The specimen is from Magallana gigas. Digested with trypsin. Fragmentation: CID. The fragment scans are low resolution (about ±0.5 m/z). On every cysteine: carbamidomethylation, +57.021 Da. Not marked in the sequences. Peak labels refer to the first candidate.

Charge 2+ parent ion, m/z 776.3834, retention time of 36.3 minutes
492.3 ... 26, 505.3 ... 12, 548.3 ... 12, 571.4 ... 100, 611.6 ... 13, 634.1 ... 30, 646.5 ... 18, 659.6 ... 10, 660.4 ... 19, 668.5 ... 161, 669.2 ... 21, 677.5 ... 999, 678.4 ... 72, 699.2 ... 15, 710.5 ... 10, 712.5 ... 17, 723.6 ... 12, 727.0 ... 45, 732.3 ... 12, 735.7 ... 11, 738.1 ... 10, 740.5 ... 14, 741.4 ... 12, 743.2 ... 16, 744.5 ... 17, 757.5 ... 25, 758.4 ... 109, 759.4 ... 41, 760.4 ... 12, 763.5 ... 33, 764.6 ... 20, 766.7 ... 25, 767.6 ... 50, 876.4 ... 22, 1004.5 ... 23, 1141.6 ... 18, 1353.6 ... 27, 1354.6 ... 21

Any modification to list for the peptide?
None to report.

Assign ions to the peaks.
505.3  y4
763.5  y6
876.4  y7
1004.5  y8
571.4  y9^2
1353.6  y11
677.5  y11^2
727.0  y12^2
548.3  b5
668.5  y11-H2O^2
767.6  parent-H2O^2
764.6  y6 iso1
1354.6  y11 iso1

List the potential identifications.
VVPDHQLEEETQK
P(correct): 0.99

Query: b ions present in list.
b5.

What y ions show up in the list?
y4, y6, y7, y8, y9, y11 and y12.

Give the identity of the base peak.
m/z 677.5: y11^2, the last 11 residues (PDHQLEEETQK), charge 2+.

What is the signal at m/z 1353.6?
m/z 1353.6 = y11; the last 11 residues (PDHQLEEETQK), charge 1+.